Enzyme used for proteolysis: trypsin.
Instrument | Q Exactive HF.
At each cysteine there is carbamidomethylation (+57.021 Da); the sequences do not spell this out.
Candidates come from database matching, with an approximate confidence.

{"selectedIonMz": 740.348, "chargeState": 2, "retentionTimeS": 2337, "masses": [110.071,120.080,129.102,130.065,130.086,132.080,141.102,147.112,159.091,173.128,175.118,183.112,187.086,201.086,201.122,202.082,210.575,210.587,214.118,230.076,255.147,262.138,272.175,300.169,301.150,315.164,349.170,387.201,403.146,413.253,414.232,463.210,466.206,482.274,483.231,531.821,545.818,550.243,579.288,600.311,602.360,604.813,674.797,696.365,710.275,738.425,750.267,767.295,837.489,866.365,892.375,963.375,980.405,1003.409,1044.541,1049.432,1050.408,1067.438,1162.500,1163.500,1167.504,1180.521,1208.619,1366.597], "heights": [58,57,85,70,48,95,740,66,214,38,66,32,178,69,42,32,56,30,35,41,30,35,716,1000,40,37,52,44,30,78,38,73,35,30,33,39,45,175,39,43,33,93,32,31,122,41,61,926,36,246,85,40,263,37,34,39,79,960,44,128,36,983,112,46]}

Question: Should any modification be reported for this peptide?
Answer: No.

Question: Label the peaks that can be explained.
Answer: y1 +K = 147.112, y2 +D = 262.138, y3 +S = 349.170, y4 +N = 463.210, y5 +S = 550.243, y6 +C = 710.275, y7 +G = 767.295, y8 +V = 866.365, y9 +N = 980.405, y10 +S = 1067.438, y11 +L = 1180.521, y12 +W = 1366.597, b2 +IW = 300.169, b3 +L = 413.253, y1-H2O = 129.102, y1-NH3 = 130.086, y7-NH3 = 750.267, y9-NH3 = 963.375, y10-H2O = 1049.432, y10-NH3 = 1050.408, y11-H2O = 1162.500, y11-NH3 = 1163.500, y12-H2O++ = 674.797, b4-H2O = 482.274, b6-NH3 = 696.365, a2 = 272.175, int LS-CO = 173.128, int LS-H2O = 183.112, int LS = 201.122, int SN = 202.082, int NV = 214.118, int SNV = 301.150, int LSN = 315.164, int WLS = 387.201, int LSNV = 414.232, Imm-W = 159.091

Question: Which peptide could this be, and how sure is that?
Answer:
1. IWLSNVGCSNSDK (0.99)